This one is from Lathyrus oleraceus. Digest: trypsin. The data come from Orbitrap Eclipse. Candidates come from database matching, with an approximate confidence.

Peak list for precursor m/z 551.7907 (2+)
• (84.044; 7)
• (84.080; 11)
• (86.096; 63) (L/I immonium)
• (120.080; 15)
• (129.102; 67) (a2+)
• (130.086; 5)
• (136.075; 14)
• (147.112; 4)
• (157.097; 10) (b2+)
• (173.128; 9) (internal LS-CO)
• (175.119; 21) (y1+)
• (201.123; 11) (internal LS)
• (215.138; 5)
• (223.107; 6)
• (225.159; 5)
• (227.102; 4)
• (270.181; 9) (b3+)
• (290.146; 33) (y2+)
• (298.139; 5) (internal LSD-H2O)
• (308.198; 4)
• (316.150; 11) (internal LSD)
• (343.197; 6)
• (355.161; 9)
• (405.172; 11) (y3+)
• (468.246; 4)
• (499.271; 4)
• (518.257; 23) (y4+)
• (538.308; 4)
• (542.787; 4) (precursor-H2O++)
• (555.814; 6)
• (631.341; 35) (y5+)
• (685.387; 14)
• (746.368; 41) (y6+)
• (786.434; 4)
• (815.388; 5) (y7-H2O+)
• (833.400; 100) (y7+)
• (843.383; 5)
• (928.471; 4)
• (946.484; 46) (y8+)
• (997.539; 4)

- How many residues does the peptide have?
  The peptide has 10 residues.

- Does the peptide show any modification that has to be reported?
  Yes. To report: deamidation on N9.

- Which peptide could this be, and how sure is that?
  GVLSDLLDN[+0.9840]R
Assignment confidence: firm, 99%